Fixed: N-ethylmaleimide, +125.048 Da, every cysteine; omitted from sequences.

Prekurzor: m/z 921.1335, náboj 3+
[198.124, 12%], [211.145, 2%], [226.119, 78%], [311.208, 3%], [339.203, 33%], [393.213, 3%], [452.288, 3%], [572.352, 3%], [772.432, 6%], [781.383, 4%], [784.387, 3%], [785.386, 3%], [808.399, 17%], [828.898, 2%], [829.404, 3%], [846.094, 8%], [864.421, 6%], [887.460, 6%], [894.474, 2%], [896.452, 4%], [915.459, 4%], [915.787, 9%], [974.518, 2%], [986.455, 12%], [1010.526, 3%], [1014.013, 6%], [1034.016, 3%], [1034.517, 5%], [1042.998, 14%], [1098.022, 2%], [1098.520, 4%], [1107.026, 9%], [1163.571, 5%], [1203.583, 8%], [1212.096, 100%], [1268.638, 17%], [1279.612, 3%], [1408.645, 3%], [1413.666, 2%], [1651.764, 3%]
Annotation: 572.352 (y5) | 772.432 (y7) | 887.460 (y8) | 1413.666 (y13) | 785.386 (y14²⁺) | 828.898 (y15²⁺) | 864.421 (y16²⁺) | 986.455 (y18²⁺) | 1042.998 (y19²⁺) | 1107.026 (y20²⁺) | 1163.571 (y21²⁺) | 1212.096 (y22²⁺) | 808.399 (y22³⁺) | 1268.638 (y23²⁺) | 846.094 (y23³⁺) | 226.119 (b2) | 339.203 (b3) | 1098.022 (y20-H2O²⁺) | 1098.520 (y20-NH3²⁺) | 1203.583 (y22-NH3²⁺) | 198.124 (a2) | 311.208 (a3) | 915.459 (parent-NH3³⁺) | 211.145 (LP internal) | 452.288 (QLPL internal) | 829.404 (y15²⁺+i) | 915.787 (parent-NH3³⁺+i)
Likeliest peptide: [+26.0157]-AQLPLQIEDASRPENADDAEGLNIR (80%)
Neutral mass: 2760.379 Da

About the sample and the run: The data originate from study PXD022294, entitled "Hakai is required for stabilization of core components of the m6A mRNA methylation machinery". The sample originates from Drosophila melanogaster. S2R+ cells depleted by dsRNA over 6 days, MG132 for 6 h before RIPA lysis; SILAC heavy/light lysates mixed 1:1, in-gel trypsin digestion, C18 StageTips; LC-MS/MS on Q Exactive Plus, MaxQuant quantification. Sample conditions: strain: S2R+; material: cells; silac mix: Hakai knockdown (heavy) vs lacZ control knockdown (light), forward. Digestion: trypsin. Acquisition details: instrument Q Exactive Plus, fragmentation HCD.